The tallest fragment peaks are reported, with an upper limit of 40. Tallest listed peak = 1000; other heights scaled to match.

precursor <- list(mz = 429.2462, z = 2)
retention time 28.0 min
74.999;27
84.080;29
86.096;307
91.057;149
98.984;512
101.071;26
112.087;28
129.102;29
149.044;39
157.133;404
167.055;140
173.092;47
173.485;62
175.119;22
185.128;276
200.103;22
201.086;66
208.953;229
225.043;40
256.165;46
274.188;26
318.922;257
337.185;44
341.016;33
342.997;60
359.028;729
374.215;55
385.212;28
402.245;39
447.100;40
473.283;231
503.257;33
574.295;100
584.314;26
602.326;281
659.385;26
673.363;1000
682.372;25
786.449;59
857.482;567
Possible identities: {"ALAEAQRV": 0.95}
Formula: C36H64N12O12; Bond coverage: 6 of 7; Protein: Structural maintenance of chromosomes protein 2 (SMC2, O95347); Residues: 302-309; Organism: Homo sapiens; Measured neutral mass: 856.478 Da; Order taken from the database: R7-V8
What each peak is:
74.999;27 <n/a>
84.080;29 <n/a>
86.096;307 <immonium L/I>
91.057;149 <n/a>
98.984;512 <n/a>
101.071;26 <immonium Q>
112.087;28 <immonium R-NH3>
129.102;29 <n/a>
149.044;39 <n/a>
157.133;404 <a2>
167.055;140 <n/a>
173.092;47 <AE-CO internal>
173.485;62 <n/a>
175.119;22 <n/a>
185.128;276 <b2>
200.103;22 <AQ internal>
201.086;66 <AE internal>
208.953;229 <n/a>
225.043;40 <n/a>
256.165;46 <b3>
274.188;26 <y2>
318.922;257 <n/a>
337.185;44 <y6 2+>
341.016;33 <n/a>
342.997;60 <n/a>
359.028;729 <n/a>
374.215;55 <n/a>
385.212;28 <b4>
402.245;39 <y3>
447.100;40 <n/a>
473.283;231 <y4>
503.257;33 <n/a>
574.295;100 <n/a>
584.314;26 <n/a>
602.326;281 <y5>
659.385;26 <n/a>
673.363;1000 <y6>
682.372;25 <n/a>
786.449;59 <y7>
857.482;567 <parent>

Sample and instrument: Sample source (organism): Homo sapiens. Conditions of this sample: run type: fraction series; strain: SK-N-MC expressing HLA-A*02:01; material: cells; health: Ewing sarcoma; treatment: untreated; extract: HLA class I peptides (bb7.2 immunoprecipitation); fraction: 10. Protease digestion: not performed. Tandem mass spectra were obtained on Orbitrap Fusion.